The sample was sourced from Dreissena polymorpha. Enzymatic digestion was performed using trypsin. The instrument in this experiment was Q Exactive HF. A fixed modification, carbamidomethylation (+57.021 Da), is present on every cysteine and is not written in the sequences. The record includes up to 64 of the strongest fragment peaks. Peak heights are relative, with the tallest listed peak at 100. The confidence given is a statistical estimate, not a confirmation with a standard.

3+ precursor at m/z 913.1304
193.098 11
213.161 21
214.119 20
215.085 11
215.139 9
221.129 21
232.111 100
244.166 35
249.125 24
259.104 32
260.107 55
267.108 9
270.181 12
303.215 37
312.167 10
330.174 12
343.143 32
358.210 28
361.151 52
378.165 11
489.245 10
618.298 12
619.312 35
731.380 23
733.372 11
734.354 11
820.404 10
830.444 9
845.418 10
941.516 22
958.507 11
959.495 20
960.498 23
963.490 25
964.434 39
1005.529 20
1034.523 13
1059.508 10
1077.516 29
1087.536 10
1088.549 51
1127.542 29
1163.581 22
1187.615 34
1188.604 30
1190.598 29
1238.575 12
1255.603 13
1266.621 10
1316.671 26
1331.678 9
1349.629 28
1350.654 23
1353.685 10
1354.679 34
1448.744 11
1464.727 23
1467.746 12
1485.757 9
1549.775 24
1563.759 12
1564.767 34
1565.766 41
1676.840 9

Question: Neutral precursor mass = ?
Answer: Subtract 1.00728 from the m/z and multiply the result by 3: 2736.369 Da.

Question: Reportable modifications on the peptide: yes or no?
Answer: No, there is none to report.

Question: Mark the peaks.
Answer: 303.215 = y2, 733.372 = y5, 820.404 = y6, 1034.523 = y8, 1163.581 = y9, 1349.629 = y10, 1448.744 = y11, 1563.759 = y12, 1676.840 = y13, 1088.549 = y18++, 213.161 = b2, 270.181 = b3, 734.354 = b7, 960.498 = b9

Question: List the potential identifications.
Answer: LVGYEDGILTLDVWETLSWEDKR
How sure: 99%
Looks chimeric with: CVTFEVEQVIEMNPK, 2+, precursor 911.94. Ions: 244.166 = y2, 260.107 = b2, 358.210 = y3, 618.298 = y5, 731.380 = y6, 830.444 = y7, 958.507 = y8